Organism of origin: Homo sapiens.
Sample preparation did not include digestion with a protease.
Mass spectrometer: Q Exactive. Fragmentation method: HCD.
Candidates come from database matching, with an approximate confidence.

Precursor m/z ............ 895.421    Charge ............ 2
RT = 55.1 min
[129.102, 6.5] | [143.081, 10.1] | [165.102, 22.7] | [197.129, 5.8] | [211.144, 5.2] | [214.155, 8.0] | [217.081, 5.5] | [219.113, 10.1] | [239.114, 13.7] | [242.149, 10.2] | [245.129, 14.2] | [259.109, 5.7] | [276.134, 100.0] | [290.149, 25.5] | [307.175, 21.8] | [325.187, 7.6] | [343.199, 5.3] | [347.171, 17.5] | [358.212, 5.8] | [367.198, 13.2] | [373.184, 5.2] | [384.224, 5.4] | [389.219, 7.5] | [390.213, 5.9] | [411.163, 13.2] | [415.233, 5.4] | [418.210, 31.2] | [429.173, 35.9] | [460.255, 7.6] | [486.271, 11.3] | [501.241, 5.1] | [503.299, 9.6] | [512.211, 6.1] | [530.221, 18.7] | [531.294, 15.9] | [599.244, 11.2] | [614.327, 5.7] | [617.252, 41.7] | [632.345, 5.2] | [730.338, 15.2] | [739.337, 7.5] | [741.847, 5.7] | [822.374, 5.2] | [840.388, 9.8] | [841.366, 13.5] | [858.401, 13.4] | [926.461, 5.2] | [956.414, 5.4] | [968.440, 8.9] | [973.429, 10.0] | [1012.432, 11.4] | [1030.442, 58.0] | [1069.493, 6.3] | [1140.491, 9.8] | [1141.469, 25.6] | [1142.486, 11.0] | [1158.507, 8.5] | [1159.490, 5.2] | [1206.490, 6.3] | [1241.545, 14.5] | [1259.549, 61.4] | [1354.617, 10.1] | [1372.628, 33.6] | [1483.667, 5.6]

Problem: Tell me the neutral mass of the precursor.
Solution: From (m/z − 1.00728) × 2 we get 1788.827 Da.

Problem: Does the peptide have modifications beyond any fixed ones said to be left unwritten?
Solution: No modification to report.

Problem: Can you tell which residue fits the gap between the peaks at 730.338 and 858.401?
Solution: It works out to 128.063, which fits glutamine (Q) (residue mass 128.059).

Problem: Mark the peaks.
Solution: {"143.081": "b2", "214.155": "internal-QL-CO", "217.081": "internal-TD", "219.113": "internal-AF", "239.114": "internal-TH", "242.149": "internal-QL", "276.134": "internal-FQ", "290.149": "b3", "325.187": "internal-QLT-H2O", "343.199": "internal-QLT", "347.171": "internal-AFQ", "389.219": "internal-FQL", "390.213": "a4", "411.163": "y4-H2O", "418.210": "b4", "429.173": "y4", "460.255": "internal-AFQL", "503.299": "a5", "512.211": "y5-H2O", "530.221": "y5", "531.294": "b5", "599.244": "y6-H2O", "614.327": "b6-H2O", "617.252": "y6", "632.345": "b6", "730.338": "y7", "741.847": "y14-H2O^2+", "840.388": "y8-H2O", "841.366": "y8-NH3", "858.401": "y8", "973.429": "y9", "1012.432": "y10-H2O", "1030.442": "y10", "1140.491": "y11-H2O", "1141.469": "y11-NH3", "1158.507": "y11", "1241.545": "y12-H2O", "1259.549": "y12", "1354.617": "y13-H2O", "1372.628": "y13", "1483.667": "y14-NH3"}

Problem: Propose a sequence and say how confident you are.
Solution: AAFQLTQGDQLSTHTDG
Confidence in the match: near certain, 99%
Other contenders: nothing close

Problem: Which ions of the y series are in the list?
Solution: y4, y5, y6, y7, y8, y9, y10, y11, y12 and y13.

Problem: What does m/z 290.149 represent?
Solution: The peak at m/z 290.149 is the ion b3, which here means the first 3 residues (AAF), charge 1+.

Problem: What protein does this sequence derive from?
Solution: Lymphotoxin-alpha (LTA, P01374), residues 171 to 187.

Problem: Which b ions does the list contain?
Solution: b2, b3, b4, b5 and b6.